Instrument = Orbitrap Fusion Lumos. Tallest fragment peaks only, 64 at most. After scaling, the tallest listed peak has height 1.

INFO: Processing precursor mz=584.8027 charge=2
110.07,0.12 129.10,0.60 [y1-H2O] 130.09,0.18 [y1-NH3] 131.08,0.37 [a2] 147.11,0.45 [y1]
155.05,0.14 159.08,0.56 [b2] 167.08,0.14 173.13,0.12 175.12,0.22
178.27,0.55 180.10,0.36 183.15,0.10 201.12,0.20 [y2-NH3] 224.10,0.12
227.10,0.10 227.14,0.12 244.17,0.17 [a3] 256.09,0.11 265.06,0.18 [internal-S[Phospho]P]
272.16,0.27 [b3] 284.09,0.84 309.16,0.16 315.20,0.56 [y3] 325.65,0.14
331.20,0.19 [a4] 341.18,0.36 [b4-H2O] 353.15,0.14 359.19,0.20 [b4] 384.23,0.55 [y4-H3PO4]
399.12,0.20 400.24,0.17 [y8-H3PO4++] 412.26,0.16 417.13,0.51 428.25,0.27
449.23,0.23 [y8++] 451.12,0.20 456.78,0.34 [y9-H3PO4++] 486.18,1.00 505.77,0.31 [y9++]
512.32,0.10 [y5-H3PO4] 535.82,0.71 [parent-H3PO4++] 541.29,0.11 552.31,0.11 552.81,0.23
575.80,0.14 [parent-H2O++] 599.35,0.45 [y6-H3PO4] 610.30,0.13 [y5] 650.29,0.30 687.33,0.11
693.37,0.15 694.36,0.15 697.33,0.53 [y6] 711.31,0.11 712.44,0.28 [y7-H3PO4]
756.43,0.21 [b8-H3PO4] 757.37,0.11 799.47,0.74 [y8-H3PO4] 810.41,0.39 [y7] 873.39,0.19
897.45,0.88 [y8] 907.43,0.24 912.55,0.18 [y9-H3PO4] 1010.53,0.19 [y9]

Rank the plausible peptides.
SALSLSKS[Phospho]PAK
Probability: 99%

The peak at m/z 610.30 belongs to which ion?
m/z 610.30, ion y5, the last 5 residues (KSPAK), charge 1+.

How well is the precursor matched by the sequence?
Compared with the calculated m/z (584.8023), the error amounts to +0.7 ppm.

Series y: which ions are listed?
y1, y3, y5, y6, y7, y8 and y9.